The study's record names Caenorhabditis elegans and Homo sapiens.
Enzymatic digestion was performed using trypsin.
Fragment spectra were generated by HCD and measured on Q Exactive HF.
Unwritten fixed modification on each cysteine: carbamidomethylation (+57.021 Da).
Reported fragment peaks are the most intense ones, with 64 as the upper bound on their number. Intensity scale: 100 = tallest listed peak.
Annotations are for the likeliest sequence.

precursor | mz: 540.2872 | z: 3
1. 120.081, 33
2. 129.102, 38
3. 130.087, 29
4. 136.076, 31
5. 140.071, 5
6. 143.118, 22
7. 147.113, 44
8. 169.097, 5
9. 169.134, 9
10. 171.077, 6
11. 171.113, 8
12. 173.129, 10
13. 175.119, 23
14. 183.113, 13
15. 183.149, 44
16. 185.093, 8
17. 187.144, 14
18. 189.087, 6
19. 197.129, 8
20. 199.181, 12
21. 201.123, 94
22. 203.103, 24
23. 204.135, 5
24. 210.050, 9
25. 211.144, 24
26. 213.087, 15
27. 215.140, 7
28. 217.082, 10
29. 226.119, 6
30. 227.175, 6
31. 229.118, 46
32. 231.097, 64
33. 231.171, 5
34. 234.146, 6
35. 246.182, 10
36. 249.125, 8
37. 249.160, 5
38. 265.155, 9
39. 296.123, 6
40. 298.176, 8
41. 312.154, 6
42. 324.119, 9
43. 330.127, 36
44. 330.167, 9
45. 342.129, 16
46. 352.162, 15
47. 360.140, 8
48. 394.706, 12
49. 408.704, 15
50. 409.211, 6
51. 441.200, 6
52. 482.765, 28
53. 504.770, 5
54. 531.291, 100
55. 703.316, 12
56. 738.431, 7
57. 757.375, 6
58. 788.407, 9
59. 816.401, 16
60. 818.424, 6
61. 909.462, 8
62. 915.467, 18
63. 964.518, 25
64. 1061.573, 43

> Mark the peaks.
147.11 -> y1+ +K | 246.18 -> y2+ +V | 738.43 -> y6+ | 964.52 -> y8+ +PE | 482.77 -> y8++ | 1061.57 -> y9+ +P | 531.29 -> y9++ | 229.12 -> b2+ +VE | 330.17 -> b3+ +T | 129.10 -> y1-H2O+ | 130.09 -> y1-NH3+ | 312.15 -> b3-H2O+ | 441.20 -> b4-H2O+ | 201.12 -> a2+ | 342.13 -> internal ETE-H2O | 360.14 -> internal ETE | 703.32 -> internal PPEHQN

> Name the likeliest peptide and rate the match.
VETEVPPEHQNLVK [near certain]

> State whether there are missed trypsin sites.
The peptide contains none.

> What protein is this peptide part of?
TLC domain-containing protein (CELE_K12H6.6, Q9N5G9, Caenorhabditis elegans), residues 282 to 295.

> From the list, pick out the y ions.
y1, y2, y6, y8 and y9.